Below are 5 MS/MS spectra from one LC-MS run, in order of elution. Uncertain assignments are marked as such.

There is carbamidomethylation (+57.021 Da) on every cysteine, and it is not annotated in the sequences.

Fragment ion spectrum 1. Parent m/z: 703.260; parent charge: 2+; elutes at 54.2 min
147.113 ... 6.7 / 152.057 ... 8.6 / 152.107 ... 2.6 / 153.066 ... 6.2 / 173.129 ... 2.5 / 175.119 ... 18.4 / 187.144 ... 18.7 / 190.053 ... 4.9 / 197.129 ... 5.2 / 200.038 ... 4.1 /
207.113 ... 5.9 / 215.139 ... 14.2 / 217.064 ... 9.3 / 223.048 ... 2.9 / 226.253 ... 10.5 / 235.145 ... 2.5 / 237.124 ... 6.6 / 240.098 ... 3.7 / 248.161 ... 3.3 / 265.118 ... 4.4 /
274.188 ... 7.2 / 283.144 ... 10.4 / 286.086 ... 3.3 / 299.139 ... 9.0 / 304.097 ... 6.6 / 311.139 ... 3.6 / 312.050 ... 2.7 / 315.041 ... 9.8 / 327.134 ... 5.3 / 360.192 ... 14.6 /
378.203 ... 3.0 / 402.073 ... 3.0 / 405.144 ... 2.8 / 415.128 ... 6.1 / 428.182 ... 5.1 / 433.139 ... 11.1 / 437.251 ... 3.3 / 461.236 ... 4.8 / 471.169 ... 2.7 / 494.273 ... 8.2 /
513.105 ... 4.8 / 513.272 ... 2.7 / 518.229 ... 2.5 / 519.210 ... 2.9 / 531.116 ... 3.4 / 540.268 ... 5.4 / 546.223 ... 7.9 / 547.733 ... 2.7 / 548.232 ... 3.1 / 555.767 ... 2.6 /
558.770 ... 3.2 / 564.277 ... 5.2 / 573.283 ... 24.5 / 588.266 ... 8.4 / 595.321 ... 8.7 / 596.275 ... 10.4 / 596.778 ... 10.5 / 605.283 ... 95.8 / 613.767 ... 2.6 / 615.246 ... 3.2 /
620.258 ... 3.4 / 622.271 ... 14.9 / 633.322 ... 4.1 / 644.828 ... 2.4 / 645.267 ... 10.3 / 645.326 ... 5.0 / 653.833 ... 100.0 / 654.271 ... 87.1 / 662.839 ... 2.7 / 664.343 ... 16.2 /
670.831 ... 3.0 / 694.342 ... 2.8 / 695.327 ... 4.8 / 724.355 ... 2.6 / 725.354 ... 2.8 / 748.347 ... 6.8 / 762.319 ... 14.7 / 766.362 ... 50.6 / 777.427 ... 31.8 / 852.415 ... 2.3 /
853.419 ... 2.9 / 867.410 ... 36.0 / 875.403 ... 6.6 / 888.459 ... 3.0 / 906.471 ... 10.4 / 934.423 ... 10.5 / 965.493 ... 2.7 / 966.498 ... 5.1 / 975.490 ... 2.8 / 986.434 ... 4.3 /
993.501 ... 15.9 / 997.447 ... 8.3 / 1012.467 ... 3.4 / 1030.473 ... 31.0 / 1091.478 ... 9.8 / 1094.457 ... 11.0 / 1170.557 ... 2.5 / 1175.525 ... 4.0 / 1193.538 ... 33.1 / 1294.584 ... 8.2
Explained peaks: {"175.119": "y1 +R", "274.188": "y2 +V", "437.251": "y3 +Y", "494.273": "y4 +G", "595.321": "y5 +T", "762.319": "y6 +S[Phospho]", "875.403": "y7 +L", "1091.478": "y9 +SE", "315.041": "b2 +S[Phospho]M[Oxidation]", "402.073": "b3 +S", "531.116": "b4 +E", "664.343": "y6-H3PO4", "777.427": "y7-H3PO4", "906.471": "y8-H3PO4", "986.434": "y8-H2O", "993.501": "y9-H3PO4", "217.064": "b2-H3PO4", "304.097": "b3-H3PO4", "433.139": "b4-H3PO4", "513.105": "b4-H2O", "546.223": "b5-H3PO4", "654.271": "parent-H3PO4++"}
Sequence: S[Phospho]M[Oxidation]SELS[Phospho]TGYVR
Confidence: almost certain, 98%
Calculated monoisotopic mass: 1404.5034 Da
Matched intensity: 28%
Neutral mass: 1404.505 Da

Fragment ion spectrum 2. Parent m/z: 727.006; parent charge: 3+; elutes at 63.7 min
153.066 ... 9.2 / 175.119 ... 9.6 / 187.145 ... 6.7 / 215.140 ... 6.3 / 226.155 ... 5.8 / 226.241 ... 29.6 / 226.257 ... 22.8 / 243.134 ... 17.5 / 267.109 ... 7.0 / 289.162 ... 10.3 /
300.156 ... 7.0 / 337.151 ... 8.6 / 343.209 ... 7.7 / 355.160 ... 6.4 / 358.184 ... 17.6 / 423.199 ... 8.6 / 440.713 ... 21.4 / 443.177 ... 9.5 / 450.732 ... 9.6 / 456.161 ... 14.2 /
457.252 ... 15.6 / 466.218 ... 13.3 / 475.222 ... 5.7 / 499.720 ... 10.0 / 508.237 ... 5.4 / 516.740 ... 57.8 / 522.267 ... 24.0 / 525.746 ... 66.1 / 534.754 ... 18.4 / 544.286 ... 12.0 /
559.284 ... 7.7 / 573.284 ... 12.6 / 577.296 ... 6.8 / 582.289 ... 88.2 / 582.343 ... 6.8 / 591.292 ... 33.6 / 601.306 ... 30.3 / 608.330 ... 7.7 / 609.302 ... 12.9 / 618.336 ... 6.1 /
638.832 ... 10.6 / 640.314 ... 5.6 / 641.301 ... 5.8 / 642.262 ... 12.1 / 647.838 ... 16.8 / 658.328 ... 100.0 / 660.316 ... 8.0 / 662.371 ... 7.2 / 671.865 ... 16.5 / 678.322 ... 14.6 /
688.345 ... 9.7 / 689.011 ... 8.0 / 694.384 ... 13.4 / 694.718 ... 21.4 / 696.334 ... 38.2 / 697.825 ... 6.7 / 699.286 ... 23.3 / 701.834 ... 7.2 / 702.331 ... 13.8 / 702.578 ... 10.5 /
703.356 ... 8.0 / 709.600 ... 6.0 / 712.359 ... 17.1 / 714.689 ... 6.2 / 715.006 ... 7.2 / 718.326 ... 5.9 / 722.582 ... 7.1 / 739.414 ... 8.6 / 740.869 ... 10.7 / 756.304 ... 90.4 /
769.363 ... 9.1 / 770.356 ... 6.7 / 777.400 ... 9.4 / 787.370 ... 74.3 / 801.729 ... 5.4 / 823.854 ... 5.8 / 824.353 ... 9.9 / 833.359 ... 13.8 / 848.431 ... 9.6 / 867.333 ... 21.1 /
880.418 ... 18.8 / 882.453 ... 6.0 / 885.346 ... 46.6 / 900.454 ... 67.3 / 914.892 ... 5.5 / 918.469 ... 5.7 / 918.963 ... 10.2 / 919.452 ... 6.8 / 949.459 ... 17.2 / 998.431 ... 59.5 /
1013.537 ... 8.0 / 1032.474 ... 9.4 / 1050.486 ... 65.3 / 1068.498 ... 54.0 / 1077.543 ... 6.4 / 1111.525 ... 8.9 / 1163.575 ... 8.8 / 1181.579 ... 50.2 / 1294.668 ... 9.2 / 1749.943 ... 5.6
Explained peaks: {"175.119": "y1 +R", "289.162": "y2 +N", "456.161": "y3 +S[Phospho]", "642.262": "y5 +SV", "699.286": "y6 +G", "756.304": "y7 +G", "885.346": "y8 +E", "443.177": "y8++", "998.431": "y9 +L", "499.720": "y9++", "1111.525": "y10 +I", "267.109": "b2 +HE", "423.199": "b4 +GV", "522.267": "b5 +V", "609.302": "b6 +S", "696.334": "b7 +S", "880.418": "b9 +PS", "440.713": "b9++", "1068.498": "b11 +ST", "534.754": "b11++", "1181.579": "b12 +I", "591.292": "b12++", "1294.668": "b13 +L", "647.838": "b13++", "712.359": "b14++ +E", "740.869": "b15++ +G", "358.184": "y3-H3PO4", "457.252": "y4-H3PO4", "544.286": "y5-H3PO4", "601.306": "y6-H3PO4", "658.328": "y7-H3PO4", "787.370": "y8-H3PO4", "867.333": "y8-H2O", "900.454": "y9-H3PO4", "450.732": "y9-H3PO4++", "1013.537": "y10-H3PO4", "641.301": "y12-H2O++", "678.322": "b7-H2O", "475.222": "b10-H2O++", "1050.486": "b11-H2O", "525.746": "b11-H2O++", "1163.575": "b12-H2O", "582.289": "b12-H2O++", "638.832": "b13-H2O++", "703.356": "b14-H2O++", "187.145": "int. TI-CO", "215.140": "int. TI", "243.134": "int. LE", "300.156": "int. LEG"}
Sequence: HEGVVSSPSSTILEGGSVS[Phospho]NR
Confidence: almost certain, 99%
Calculated monoisotopic mass: 2177.9954 Da
Matched intensity: 71%
Neutral mass: 2177.996 Da

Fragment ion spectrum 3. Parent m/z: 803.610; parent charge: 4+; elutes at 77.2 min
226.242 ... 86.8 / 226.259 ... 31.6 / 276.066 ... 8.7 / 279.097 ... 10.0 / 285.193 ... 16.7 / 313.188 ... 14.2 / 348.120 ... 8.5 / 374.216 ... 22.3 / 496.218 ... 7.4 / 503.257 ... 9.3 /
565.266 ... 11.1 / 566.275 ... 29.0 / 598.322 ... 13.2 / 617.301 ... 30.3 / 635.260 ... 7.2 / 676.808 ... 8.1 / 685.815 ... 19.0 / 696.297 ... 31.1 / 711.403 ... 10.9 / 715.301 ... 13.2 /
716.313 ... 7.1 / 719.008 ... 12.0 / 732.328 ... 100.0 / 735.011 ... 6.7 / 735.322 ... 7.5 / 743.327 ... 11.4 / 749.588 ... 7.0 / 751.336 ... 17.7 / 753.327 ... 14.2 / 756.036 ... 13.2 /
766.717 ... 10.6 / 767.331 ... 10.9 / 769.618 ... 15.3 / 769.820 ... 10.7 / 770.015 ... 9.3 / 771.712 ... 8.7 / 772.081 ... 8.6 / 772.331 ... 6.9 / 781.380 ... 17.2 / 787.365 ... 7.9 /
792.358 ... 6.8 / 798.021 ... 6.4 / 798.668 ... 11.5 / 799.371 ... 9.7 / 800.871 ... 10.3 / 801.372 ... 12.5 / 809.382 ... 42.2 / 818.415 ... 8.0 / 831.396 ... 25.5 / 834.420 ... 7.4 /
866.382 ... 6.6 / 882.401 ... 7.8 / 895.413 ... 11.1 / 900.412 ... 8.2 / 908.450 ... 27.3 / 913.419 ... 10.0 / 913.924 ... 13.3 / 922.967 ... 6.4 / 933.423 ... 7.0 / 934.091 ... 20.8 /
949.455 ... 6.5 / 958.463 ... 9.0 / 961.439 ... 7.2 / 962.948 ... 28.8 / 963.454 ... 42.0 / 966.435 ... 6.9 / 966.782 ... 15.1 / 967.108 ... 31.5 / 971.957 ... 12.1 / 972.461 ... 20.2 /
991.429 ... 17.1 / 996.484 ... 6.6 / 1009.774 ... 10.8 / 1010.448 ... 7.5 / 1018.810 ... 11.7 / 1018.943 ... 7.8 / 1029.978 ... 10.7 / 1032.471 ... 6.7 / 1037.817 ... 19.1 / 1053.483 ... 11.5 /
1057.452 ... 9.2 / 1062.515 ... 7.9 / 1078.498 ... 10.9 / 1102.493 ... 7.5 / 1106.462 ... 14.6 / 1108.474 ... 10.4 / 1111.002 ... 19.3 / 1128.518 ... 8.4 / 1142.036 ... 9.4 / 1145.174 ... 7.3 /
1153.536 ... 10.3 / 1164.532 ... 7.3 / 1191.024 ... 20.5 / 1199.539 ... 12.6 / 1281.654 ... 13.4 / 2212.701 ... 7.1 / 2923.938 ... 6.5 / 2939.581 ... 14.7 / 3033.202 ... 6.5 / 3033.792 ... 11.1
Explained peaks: {"374.216": "y3 +AQR", "503.257": "y4 +E", "617.301": "y5 +N", "732.328": "y6 +D", "831.396": "y7 +V", "991.429": "y8 +C", "496.218": "y8++", "1106.462": "y9 +D", "635.260": "y10++ +Y", "798.668": "y20+++", "743.327": "y25++++", "1009.774": "y26+++ +G", "818.415": "b8", "1281.654": "b12", "971.957": "b18++", "1053.483": "b19++ +Y", "1111.002": "b20++ +D", "1191.024": "b21++ +C", "715.301": "y6-NH3", "801.372": "b8-NH3", "781.380": "b15-H3PO4++", "913.419": "b17-H2O++", "913.924": "b17-NH3++", "922.967": "b18-H3PO4++", "962.948": "b18-H2O++", "963.454": "b18-NH3++", "1102.493": "b20-NH3++", "1142.036": "b21-H3PO4++", "972.461": "b18++ isotope"}
Sequence: AIGSNIFDKPTHPNS[Phospho]PSVYDCVDNEAQR
Confidence: highly likely, 85%
Calculated monoisotopic mass: 3210.4078 Da
Matched intensity: 37%
Neutral mass: 3210.411 Da

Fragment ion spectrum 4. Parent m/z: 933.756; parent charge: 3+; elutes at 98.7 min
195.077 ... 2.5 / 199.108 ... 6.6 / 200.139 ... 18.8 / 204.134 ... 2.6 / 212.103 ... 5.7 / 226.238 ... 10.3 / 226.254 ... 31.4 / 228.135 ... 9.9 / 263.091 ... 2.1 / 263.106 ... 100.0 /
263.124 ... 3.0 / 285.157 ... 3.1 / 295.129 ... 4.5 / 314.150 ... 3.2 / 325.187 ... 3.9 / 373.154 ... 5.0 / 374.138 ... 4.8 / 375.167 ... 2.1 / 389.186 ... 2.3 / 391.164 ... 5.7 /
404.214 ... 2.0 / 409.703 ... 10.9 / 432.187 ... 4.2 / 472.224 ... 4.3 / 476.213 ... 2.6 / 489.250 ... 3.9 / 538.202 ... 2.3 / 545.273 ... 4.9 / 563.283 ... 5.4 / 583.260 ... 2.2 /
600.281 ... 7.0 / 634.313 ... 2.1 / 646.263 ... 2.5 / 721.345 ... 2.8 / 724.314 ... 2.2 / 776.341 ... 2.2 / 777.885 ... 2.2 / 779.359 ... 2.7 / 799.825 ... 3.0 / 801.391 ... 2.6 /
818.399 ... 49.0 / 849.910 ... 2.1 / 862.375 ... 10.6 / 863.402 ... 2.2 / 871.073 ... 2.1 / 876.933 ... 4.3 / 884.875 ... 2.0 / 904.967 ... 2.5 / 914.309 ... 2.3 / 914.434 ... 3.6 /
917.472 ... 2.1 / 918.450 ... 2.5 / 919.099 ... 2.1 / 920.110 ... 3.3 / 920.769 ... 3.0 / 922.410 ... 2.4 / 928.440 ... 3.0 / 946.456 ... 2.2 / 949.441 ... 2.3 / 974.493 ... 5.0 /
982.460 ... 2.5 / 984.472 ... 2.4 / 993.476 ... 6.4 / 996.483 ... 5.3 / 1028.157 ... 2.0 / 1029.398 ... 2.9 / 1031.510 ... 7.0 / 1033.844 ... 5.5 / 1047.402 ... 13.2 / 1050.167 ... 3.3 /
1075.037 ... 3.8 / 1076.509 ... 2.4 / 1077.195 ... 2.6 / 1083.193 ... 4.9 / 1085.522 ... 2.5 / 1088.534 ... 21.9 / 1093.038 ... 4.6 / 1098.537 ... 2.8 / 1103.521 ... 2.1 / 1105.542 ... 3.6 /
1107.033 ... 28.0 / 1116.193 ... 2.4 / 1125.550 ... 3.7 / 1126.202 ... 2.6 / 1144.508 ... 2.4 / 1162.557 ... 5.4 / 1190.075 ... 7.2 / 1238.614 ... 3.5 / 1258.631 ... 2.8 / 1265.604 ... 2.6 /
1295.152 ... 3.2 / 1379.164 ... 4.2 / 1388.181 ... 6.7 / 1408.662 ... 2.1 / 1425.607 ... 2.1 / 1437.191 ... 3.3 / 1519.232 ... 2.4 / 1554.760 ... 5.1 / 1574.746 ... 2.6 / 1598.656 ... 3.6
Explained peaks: {"634.313": "y6", "721.345": "y7 +S", "818.399": "y8 +P", "409.703": "y8++", "917.472": "y9 +V", "974.493": "y10 +G", "1031.510": "y11 +G", "1088.534": "y12 +G", "1258.631": "y14 +GI", "876.933": "y18++", "1047.402": "b10", "1598.656": "b15", "724.314": "b7-H3PO4", "949.441": "b10-H3PO4", "1029.398": "b10-H2O", "228.135": "int. GIG", "285.157": "int. GIGG"}
Sequence: S[Phospho]PTPETEGPAPFSYGIGGGVPSSDVSAR
Confidence: more likely than not, 75%
Lower-ranked matches: SPT[Phospho]PETEGPAPFSYGIGGGVPSSDVSAR (less likely, 10%); SPTPET[Phospho]EGPAPFSYGIGGGVPSSDVSAR (less likely, 5%)
Positional isomers that this scan does not fully resolve.
Neutral mass: 2798.246 Da

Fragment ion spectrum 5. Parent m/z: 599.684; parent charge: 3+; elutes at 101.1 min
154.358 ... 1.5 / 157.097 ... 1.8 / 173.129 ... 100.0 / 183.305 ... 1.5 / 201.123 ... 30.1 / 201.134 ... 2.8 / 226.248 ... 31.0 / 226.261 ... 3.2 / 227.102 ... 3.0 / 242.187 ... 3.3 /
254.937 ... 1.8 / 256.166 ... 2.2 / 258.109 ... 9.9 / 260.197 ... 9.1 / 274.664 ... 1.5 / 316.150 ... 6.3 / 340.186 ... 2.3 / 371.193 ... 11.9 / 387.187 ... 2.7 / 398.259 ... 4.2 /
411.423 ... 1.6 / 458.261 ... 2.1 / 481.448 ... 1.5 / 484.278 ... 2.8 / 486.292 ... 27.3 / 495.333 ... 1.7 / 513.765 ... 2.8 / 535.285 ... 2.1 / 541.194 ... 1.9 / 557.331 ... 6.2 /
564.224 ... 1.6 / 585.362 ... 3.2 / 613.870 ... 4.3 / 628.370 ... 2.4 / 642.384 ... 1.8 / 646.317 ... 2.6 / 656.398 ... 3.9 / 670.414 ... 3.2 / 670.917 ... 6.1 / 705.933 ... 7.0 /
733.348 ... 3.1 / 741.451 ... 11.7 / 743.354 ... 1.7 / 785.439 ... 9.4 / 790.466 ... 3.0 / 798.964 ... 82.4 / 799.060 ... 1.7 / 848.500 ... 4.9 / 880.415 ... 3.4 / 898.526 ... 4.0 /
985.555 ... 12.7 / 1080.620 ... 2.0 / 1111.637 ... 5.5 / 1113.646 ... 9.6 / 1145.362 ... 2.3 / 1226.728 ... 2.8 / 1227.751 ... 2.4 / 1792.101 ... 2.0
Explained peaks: {"260.197": "y2 +LK", "486.292": "y4 +PE", "585.362": "y5 +V", "656.398": "y6 +A", "785.439": "y7 +E", "898.526": "y8 +I", "985.555": "y9 +S", "1113.646": "y10 +K", "557.331": "y10++", "1226.728": "y11 +I", "613.870": "y11++", "670.414": "y12++ +L", "705.933": "y13++ +A", "741.451": "y14++ +A", "798.964": "y15++ +D", "848.500": "y16++ +V", "201.123": "b2 +TV", "316.150": "b3 +D", "387.187": "b4 +A", "242.187": "y2-H2O", "484.278": "y9-H2O++", "173.129": "a2", "227.102": "int. PE", "256.166": "int. AAL", "258.109": "int. DAA", "340.186": "int. PEL", "371.193": "int. DAAL", "458.261": "int. KSIE"}
Sequence: TVDAALIKSIEAVPELK
Confidence: almost certain, 99%
Calculated monoisotopic mass: 1796.0295 Da
Matched intensity: 79%
Neutral mass: 1796.030 Da

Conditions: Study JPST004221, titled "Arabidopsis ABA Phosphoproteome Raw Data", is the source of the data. Sample: Arabidopsis thaliana. Sample conditions: strain: Col-0; genotype: wild type; material: shoot; treatment: abscisic acid (ABA); dose: 50 µM; time: 90 min; extract: phosphopeptide enrichment (HAMMOC). Proteins were digested with trypsin. Recorded with HCD fragmentation (instrument: Q Exactive).